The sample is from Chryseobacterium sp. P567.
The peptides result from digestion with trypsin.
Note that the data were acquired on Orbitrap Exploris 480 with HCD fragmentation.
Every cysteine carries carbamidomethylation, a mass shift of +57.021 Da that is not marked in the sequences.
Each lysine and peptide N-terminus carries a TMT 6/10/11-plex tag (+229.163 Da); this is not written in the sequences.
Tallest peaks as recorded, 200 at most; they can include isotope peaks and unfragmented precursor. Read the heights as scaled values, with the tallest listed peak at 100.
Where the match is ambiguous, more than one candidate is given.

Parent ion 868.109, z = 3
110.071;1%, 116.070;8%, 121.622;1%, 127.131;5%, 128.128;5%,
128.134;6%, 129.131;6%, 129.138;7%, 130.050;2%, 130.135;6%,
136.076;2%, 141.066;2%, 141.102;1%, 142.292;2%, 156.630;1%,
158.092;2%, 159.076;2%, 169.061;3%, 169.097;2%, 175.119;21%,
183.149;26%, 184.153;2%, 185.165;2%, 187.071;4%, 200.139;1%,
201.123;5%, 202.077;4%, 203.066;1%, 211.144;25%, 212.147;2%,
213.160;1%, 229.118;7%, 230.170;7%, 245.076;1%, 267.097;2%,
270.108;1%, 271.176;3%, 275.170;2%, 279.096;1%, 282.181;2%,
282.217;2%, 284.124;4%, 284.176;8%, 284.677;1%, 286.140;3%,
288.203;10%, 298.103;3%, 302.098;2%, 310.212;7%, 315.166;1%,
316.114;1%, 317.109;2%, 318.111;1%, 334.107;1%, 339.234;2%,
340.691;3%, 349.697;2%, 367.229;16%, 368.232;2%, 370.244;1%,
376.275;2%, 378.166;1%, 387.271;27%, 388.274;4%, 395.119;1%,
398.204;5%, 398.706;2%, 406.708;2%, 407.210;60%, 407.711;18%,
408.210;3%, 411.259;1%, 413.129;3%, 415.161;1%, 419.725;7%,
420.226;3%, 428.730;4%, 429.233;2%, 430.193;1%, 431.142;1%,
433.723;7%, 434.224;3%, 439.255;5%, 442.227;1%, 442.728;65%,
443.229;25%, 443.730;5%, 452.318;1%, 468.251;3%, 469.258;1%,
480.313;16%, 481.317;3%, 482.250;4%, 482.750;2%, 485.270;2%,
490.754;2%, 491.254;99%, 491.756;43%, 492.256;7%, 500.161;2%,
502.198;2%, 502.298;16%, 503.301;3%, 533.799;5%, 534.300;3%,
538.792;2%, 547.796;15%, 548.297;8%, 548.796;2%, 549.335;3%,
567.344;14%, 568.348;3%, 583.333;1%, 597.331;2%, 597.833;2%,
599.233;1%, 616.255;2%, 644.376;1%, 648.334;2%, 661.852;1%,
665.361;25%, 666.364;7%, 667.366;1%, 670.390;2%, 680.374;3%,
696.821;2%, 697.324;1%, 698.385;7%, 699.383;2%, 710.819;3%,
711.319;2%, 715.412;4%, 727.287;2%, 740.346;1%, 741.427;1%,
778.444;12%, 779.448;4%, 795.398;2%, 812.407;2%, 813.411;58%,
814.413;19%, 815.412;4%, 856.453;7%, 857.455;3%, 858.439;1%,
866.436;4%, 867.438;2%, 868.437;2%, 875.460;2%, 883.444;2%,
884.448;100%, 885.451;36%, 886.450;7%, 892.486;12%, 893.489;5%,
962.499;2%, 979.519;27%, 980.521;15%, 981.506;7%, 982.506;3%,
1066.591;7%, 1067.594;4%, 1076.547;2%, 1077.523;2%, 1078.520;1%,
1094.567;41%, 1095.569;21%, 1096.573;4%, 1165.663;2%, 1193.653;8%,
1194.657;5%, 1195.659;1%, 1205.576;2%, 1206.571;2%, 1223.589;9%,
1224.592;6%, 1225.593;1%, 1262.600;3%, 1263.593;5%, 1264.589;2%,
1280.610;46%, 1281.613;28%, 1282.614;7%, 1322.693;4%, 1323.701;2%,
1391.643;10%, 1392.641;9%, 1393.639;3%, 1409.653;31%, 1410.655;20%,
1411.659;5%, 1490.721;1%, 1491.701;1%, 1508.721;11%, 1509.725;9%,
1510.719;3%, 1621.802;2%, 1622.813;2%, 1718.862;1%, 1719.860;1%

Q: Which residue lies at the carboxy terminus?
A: Arginine (R)

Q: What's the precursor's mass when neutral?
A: 2601.305 Da, obtained as 3 × (m/z − 1.00728).

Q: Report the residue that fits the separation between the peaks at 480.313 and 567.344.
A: The gap is 87.031, which matches serine (S), residue mass 87.032.

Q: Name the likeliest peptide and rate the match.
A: HLSMDAPLVEGEDSNLYDVLR
Est. probability: 99%
Alternative assignments: none close

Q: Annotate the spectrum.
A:
175.119  y_1 +R
288.203  y_2 +L
387.271  y_3 +V
502.298  y_4 +D
665.361  y_5 +Y
778.444  y_6 +L
892.486  y_7 +N
979.519  y_8 +S
1223.589  y_10 +ED
1280.610  y_11 +G
1409.653  y_12 +E
1508.721  y_13 +V
1621.802  y_14 +L
1718.862  y_15 +P
367.229  b_1 +H
480.313  b_2 +L
567.344  b_3 +S
284.176  b_3^2
698.385  b_4 +M
349.697  b_4^2
813.411  b_5 +D
407.210  b_5^2
884.448  b_6 +A
442.728  b_6^2
981.506  b_7 +P
491.254  b_7^2
547.796  b_8^2 +L
1193.653  b_9 +V
597.331  b_9^2
1322.693  b_10 +E
661.852  b_10^2
158.092  y_1-NH3
271.176  y_2-NH3
370.244  y_3-NH3
485.270  y_4-NH3
648.334  y_5-NH3
875.460  y_7-NH3
962.499  y_8-NH3
1077.523  y_9-NH3
1205.576  y_10-H2O
1262.600  y_11-H2O
1263.593  y_11-NH3
1391.643  y_12-H2O
696.821  y_12-NH3^2
1491.701  y_13-NH3
549.335  b_3-H2O
275.170  b_3-H2O^2
680.374  b_4-H2O
340.691  b_4-H2O^2
795.398  b_5-H2O
398.204  b_5-H2O^2
866.436  b_6-H2O
433.723  b_6-H2O^2
482.250  b_7-H2O^2
538.792  b_8-H2O^2
339.234  a_1
452.318  a_2
670.390  a_4
856.453  a_6
1165.663  a_9
141.102  int(AP-CO)
159.076  int(DA-CO)
169.097  int(AP)
183.149  int(PL-CO)
185.165  int(LV-CO)
187.071  int(DA)
201.123  int(LS)
203.066  int(DS)
211.144  int(PL)
213.160  int(LV)
229.118  int(VE)
245.076  int(ED)
279.096  int(YD)
282.181  int(APL)
284.124  int(DAP)
286.140  int(VEG)
298.103  int(EGE-H2O)
302.098  int(GED)
310.212  int(PLV)
315.166  int(SNL)
316.114  int(EGE)
317.109  int(DSN)
318.111  int(MDA)
334.107  int(SMD)
378.166  int(YDV)
430.193  int(DSNL)
431.142  int(EGED)
439.255  int(PLVE)
110.071  Imm-H
136.076  Imm-Y
230.170  tag ion
127.131  reporter ion
128.128  reporter ion
128.134  reporter ion
129.131  reporter ion
129.138  reporter ion
130.135  reporter ion
184.153  int(PL-CO) M+1
212.147  int(PL) M+1
284.677  b_3^2 M+1
368.232  b_1 M+1
388.274  y_3 M+1
398.706  b_5-H2O^2 M+1
407.711  b_5^2 M+1
408.210  b_5^2 M+2
434.224  b_6-H2O^2 M+1
443.229  b_6^2 M+1
443.730  b_6^2 M+2
481.317  b_2 M+1
482.750  b_7-H2O^2 M+1
491.756  b_7^2 M+1
492.256  b_7^2 M+2
503.301  y_4 M+1
548.297  b_8^2 M+1
548.796  b_8^2 M+2
568.348  b_3 M+1
597.833  b_9^2 M+1
666.364  y_5 M+1
667.366  y_5 M+2
697.324  y_12-NH3^2 M+1
699.383  b_4 M+1
779.448  y_6 M+1
814.413  b_5 M+1
815.412  b_5 M+2
857.455  a_6 M+1
867.438  b_6-H2O M+1
885.451  b_6 M+1
886.450  b_6 M+2
893.489  y_7 M+1
980.521  y_8 M+1
982.506  b_7 M+1
1078.520  y_9-NH3 M+1
1194.657  b_9 M+1
1195.659  b_9 M+2
1206.571  y_10-H2O M+1
1224.592  y_10 M+1
1225.593  y_10 M+2
1264.589  y_11-NH3 M+1
1281.613  y_11 M+1
1282.614  y_11 M+2
1323.701  b_10 M+1
1392.641  y_12-H2O M+1
1393.639  y_12-H2O M+2
1410.655  y_12 M+1
1411.659  y_12 M+2
1509.725  y_13 M+1
1510.719  y_13 M+2
1622.813  y_14 M+1
1719.860  y_15 M+1

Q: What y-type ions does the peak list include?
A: y1, y2, y3, y4, y5, y6, y7, y8, y10, y11, y12, y13, y14 and y15.